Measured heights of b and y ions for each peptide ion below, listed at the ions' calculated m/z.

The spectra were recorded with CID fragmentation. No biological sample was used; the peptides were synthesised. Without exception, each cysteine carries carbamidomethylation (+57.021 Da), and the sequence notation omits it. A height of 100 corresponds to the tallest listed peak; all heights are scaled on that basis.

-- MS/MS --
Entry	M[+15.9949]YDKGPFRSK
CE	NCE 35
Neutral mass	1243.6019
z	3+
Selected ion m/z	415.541
|m/e|Intensity|annotation|
|:-:|:-:|:-:|
|147.113|10|y1|
|234.145|3|y2|
|269.161|1|y4++|
|277.618|2|b4++|
|311.106|22|b2|
|317.687|27|y5++|
|346.198|75|y6++|
|354.655|16|b6++|
|410.245|8|y7++|
|426.133|26|b3|
|428.189|8|b7++|
|467.759|93|y8++|
|506.239|14|b8++|
|537.314|58|y4|
|549.291|100|y9++|
|549.755|63|b9++|
|554.228|57|b4|
|611.249|5|b5|
|634.367|11|y5|
|691.389|35|y6|
|708.302|1|b6|
|819.484|1|y7|
|855.371|1|b7|
|934.510|1|y8|

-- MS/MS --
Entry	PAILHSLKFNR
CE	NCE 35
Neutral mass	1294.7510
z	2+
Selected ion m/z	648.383
|m/e|Intensity|annotation|
|:-:|:-:|:-:|
|282.181|32|b3|
|289.162|4|y2|
|310.182|2|b6++|
|339.208|4|y5++|
|366.724|3|b7++|
|382.724|3|y6++|
|395.265|17|b4|
|436.230|20|y3|
|451.254|20|y7++|
|504.305|16|b9++|
|507.796|19|y8++|
|532.324|32|b5|
|561.327|5|b10++|
|564.325|50|y4|
|564.338|50|y9++|
|619.356|21|b6|
|677.409|23|y5|
|732.440|8|b7|
|764.441|77|y6|
|860.535|10|b8|
|901.500|100|y7|
|1007.604|3|b9|
|1014.584|32|y8|
|1121.647|6|b10|
|1127.668|6|y9|
|1198.705|1|y10|

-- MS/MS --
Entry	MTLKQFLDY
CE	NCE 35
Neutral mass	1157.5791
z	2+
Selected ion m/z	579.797
|m/e|Intensity|annotation|
|:-:|:-:|:-:|
|182.081|16|y1|
|233.095|14|b2|
|297.108|61|y2|
|346.180|2|b3|
|375.204|1|b6++|
|407.211|1|y6++|
|410.192|8|y3|
|431.746|5|b7++|
|463.753|3|y7++|
|474.274|4|b4|
|489.260|93|b8++|
|514.277|3|y8++|
|557.261|15|y4|
|602.333|7|b5|
|685.319|7|y5|
|749.401|19|b6|
|813.414|15|y6|
|862.486|100|b7|
|926.498|31|y7|
|977.512|54|b8|
|1027.546|10|y8|